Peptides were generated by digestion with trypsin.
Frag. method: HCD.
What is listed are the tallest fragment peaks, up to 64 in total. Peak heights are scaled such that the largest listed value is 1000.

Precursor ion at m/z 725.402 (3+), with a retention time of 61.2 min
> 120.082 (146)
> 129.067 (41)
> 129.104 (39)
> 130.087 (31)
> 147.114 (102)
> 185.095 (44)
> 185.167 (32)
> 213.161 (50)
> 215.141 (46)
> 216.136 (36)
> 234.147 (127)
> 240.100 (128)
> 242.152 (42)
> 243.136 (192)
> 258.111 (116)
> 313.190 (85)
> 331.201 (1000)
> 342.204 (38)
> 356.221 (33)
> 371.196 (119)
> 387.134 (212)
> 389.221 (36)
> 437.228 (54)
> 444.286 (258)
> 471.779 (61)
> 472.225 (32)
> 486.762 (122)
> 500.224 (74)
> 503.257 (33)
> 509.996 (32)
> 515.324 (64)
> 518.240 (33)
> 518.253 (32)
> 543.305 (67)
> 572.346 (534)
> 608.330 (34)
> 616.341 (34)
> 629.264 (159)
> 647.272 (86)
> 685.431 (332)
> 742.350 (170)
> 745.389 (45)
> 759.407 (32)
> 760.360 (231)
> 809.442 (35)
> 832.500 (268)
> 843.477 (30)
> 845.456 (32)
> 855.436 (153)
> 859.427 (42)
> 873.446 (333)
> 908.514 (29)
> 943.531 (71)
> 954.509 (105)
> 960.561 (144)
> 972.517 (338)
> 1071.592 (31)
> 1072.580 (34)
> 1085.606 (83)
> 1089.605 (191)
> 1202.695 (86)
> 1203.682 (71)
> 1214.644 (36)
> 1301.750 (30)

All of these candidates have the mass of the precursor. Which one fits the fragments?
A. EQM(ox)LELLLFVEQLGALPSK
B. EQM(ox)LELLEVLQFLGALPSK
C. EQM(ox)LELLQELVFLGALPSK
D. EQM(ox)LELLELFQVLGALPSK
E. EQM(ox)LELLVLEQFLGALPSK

Answer: E
The b and y ions that match come to 12 for A, 15 for B, 13 for C, 12 for D and 19 for E.

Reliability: 99%
Explained peaks:
y1: 147.114
y2: 234.147
y3: 331.201
y4: 444.286
y5: 515.324
y6: 572.346
y7: 685.431
y8: 832.500
y9: 960.561
y10: 1089.605
y11: 1202.695
y12: 1301.750
b2: 258.111
b5: 647.272
b6: 760.360
b7: 873.446
b8: 972.517
b9: 1085.606
b10: 1214.644
y1-H2O: 129.104
y1-NH3: 130.087
y2-H2O: 216.136
y3-H2O: 313.190
y9-NH3: 943.531
y9-H2O++: 471.779
y10-H2O: 1071.592
y10-NH3: 1072.580
b2-H2O: 240.100
b3-H2O: 387.134
b4-H2O: 500.224
b5-H2O: 629.264
b6-H2O: 742.350
b7-H2O: 855.436
b8-CH4SO: 908.514
b8-H2O: 954.509
a7: 845.456
int. GA: 129.067
int. PS: 185.095
int. LV-CO: 185.167
int. LV: 213.161
int. LE-CO: 215.141
int. LGA: 242.152
int. LE: 243.136
int. VLE: 342.204
int. LEL: 356.221
int. LEQ: 371.196
int. QFL: 389.221
int. M(ox)LEL: 503.257
imm. F: 120.082